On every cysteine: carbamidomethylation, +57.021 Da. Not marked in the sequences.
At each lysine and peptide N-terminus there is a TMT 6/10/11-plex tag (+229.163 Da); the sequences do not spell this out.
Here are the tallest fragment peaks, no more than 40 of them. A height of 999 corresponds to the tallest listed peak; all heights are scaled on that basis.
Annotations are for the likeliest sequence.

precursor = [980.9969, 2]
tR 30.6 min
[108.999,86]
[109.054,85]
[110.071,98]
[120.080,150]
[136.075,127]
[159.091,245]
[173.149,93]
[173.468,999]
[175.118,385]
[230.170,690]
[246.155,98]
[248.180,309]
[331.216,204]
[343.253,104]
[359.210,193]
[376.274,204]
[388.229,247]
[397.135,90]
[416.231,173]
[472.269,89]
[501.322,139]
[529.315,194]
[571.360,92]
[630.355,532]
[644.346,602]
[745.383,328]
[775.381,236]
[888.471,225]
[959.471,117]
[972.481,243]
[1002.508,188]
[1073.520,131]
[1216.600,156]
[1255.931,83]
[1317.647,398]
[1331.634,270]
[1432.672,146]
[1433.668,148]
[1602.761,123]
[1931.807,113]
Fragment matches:
mz,ion
175.118,y1
230.170,intact tag
246.155,y2
331.216,a1
359.210,b1
388.229,y4
416.231,b2
501.322,a3
529.315,b3
630.355,y6
644.346,b4
745.383,y7
775.381,b5
888.471,b6
959.471,y9
972.481,parent-NH3 2+
1002.508,b7
1073.520,y10
1216.600,b9
1317.647,y12
1331.634,b10
1432.672,y13
1433.668,y13 13C
1602.761,y15
Peptide matches:
1. EGIDMLNVDDLEAAAR (near certain, 99%)
Mods: only the fixed ones
Chemical formula: C79[13C]4H138N21[15N]O30S
Precursor error: +0.9 ppm
Explained intensity: 68%
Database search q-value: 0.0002
Source protein: Altered inheritance of mitochondria protein 6 (CTHT_0066120, G0SGF3)
Location: 388-403
Organism: Chaetomium thermophilum
Observed mass: 1959.979 Da
Residues whose order the peaks leave open: V8-D9, L11-E12

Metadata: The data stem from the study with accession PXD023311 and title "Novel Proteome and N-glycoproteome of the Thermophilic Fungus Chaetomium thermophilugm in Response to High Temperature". This one is from Thermochaetoides thermophila. Experimental condition: strain: CGMCC 3.17990; material: mycelium; medium: CCM medium; time: 3 days growth; temperature: 30, 50 and 55 °C mixed in one TMT set; fraction: 3. The protein sample was treated with trypsin for digestion. The measurements used Q Exactive Plus as the mass spectrometer and HCD for fragmentation.